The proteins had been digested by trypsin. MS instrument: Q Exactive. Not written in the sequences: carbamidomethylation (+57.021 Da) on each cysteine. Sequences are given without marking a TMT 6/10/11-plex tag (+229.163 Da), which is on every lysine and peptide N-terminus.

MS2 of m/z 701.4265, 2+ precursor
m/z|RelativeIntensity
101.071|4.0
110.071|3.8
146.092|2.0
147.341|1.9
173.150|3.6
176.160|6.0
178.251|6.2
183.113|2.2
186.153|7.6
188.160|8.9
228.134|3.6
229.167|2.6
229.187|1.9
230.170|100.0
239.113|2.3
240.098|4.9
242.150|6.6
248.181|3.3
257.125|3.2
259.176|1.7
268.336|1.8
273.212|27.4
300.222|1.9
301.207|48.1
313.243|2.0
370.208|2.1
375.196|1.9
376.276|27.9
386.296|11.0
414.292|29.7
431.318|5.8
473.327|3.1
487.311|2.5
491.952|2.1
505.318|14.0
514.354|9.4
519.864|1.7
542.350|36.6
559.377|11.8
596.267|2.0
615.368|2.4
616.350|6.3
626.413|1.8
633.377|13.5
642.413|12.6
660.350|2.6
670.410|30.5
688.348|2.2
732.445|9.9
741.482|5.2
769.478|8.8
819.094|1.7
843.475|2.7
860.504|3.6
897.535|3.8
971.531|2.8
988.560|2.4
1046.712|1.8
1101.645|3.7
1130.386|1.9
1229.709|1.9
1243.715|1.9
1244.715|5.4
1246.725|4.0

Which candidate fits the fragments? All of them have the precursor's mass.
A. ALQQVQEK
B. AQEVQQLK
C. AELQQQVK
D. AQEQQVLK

ALQQVQEK (A). Matched b and y ions by option: 13 for A, 3 for B, 3 for C and 3 for D.

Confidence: 99%
Fragment matches:
230.170 intact tag
301.207 b1
542.350 b3
670.410 b4
414.292 b2
376.276 y1
273.212 a1
505.318 y2
633.377 y3
642.413 a4
386.296 a2
732.445 y4
514.354 a3
769.478 b5
242.150 LQ internal
616.350 y3-NH3
741.482 a5
101.071 Imm-Q
897.535 b6
1101.645 y7
228.134 QV internal
860.504 y5
257.125 QQ internal
971.531 y6-NH3
843.475 y5-NH3
487.311 y2-H2O
988.560 y6
615.368 y3-H2O
370.208 LQQ internal